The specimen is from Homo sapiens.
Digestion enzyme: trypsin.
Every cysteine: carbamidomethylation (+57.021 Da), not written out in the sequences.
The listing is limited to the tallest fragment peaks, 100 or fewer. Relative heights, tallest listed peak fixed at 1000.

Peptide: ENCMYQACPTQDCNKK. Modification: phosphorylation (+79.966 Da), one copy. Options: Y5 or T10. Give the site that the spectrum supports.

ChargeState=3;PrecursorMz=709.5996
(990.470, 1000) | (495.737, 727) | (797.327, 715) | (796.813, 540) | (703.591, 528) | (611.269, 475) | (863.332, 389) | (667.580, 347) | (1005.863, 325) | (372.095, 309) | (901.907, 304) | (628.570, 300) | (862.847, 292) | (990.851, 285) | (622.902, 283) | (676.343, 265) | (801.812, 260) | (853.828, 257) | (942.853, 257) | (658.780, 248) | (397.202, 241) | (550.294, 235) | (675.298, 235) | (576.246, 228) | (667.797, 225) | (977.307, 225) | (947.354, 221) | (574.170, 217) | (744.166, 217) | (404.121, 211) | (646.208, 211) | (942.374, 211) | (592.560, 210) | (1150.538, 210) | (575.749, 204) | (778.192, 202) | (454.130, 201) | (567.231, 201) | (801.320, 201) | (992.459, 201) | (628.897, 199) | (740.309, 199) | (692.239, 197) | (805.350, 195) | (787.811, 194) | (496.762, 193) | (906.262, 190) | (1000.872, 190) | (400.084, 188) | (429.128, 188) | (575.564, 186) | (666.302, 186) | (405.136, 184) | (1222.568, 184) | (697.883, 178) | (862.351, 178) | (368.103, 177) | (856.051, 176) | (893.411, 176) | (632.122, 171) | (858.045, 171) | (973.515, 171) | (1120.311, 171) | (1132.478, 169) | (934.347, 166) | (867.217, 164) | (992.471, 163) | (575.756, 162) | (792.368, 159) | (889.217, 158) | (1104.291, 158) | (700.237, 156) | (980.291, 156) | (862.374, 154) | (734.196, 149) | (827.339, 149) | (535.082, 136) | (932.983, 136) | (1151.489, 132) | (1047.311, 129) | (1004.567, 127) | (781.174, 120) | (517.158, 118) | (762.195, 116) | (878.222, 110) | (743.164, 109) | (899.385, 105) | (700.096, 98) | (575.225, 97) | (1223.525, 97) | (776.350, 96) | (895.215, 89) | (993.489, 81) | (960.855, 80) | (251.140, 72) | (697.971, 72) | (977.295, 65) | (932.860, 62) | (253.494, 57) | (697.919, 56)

The modification is located at Y5, i.e. ENCMY[+79.9663]QACPTQDCNKK. Modification at Y5 explains y8++ at 495.737, y10++ at 611.269 and y8 at 990.470; modification at T10 does not.

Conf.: confident, 99%
Labelled peaks: y6 792.368; y7 893.411; y8 990.470; y8++ 495.737; y9++ 575.756; y10++ 611.269; y11++ 675.298; y12++ 796.813; y13++ 862.351; y13+++ 575.225; y14+++ 628.570; b3 404.121; b5 778.192; b6 906.262; b7 977.295; b15++ 990.851; y9-H2O 1132.478; y9-NH3++ 567.231; y11-H2O++ 666.302; y12-H2O++ 787.811; y13-NH3++ 853.828; b4-H2O 517.158; b6-NH3 889.217; b8-NH3 1120.311; precursor-H2O+++ 703.591; int(MY[+79.9663]QA) 574.170; y13+++ isotope 575.564; y13++ isotope 862.847